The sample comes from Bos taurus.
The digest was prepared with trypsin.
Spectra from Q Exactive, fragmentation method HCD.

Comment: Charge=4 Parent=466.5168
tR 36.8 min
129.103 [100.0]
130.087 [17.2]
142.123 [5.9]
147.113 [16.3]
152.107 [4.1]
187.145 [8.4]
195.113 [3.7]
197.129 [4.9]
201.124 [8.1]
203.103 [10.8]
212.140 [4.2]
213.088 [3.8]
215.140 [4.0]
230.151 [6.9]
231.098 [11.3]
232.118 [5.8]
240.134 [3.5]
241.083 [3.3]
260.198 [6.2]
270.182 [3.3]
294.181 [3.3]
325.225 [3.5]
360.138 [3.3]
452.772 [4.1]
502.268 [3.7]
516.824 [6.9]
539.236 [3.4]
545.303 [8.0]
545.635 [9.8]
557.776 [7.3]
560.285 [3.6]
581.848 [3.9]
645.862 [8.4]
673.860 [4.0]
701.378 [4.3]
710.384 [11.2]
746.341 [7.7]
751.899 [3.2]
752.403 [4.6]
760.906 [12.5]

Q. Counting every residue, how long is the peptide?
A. Length: 15 residues.

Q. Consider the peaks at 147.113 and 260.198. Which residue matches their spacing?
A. Measured gap 113.085 versus residue mass 113.084: a match to leucine or isoleucine (L/I).

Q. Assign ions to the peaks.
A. 129.10 is y1-H2O, 130.09 is y1-NH3, 147.11 is y1, 760.91 is y12++, 710.38 is y11++, 545.64 is y13+++ isotope, 645.86 is y10++, 545.30 is y13+++, 516.82 is y8++, 230.15 is b2, 260.20 is y2, 752.40 is y12-NH3++, 701.38 is y11-H2O++, 212.14 is b2-H2O, 452.77 is y7++, 325.23 is b3-H2O, 360.14 is internal TEE, 751.90 is y12-H2O++

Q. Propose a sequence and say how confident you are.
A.
#1 TKLTEEEKNRLNFLK, confident, 99%

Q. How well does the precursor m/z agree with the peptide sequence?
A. The calculated value is m/z 466.5138, and the resulting error is +6.4 ppm.

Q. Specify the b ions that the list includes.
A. b2.

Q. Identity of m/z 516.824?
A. The peak at m/z 516.824 is assigned to y8++, which represents the last 8 residues (KNRLNFLK), charge 2+.

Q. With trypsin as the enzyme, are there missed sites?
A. 3 missed: after K2, K8 and R10.